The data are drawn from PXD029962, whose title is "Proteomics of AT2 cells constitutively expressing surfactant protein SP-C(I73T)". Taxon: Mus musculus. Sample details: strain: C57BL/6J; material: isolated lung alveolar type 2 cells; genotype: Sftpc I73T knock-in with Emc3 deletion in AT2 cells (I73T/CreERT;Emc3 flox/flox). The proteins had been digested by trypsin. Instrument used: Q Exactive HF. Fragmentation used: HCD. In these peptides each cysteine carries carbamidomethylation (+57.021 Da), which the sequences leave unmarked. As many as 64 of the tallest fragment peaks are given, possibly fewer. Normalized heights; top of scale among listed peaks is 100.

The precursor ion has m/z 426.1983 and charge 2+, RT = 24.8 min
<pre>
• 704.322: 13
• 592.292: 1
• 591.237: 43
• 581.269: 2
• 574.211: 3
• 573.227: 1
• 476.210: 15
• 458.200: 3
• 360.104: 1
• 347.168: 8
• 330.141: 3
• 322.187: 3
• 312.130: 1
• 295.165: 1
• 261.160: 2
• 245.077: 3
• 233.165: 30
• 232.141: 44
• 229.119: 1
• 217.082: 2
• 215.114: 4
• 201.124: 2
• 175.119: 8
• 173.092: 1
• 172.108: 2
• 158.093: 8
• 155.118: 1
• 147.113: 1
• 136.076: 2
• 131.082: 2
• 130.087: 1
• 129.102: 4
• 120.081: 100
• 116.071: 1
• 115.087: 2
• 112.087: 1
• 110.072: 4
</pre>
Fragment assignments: 120.081 -> F immonium, 232.141 -> y2, 591.237 -> y5, 233.165 -> a2, 476.210 -> y4, 704.322 -> y6, 175.119 -> y1, 347.168 -> y3, 158.093 -> y1-NH3, 215.114 -> y2-NH3, 458.200 -> y4-H2O, 574.211 -> y5-NH3, 330.141 -> y3-NH3, 245.077 -> internal-DE, 261.160 -> b2, 217.082 -> internal-DE-CO, 201.124 -> internal-LD-CO, 360.104 -> internal-DED, 229.119 -> internal-LD, 573.227 -> y5-H2O, 112.087 -> R-NH3 immonium
Best match: FLDEDGR - 99%
Theoretical neutral mass: 850.3821 Da
Share of listed intensity explained: 91%
Bonds covered: 6 of 6
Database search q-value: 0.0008
Protein's organism: Mus musculus
Precursor neutral mass: 850.382 Da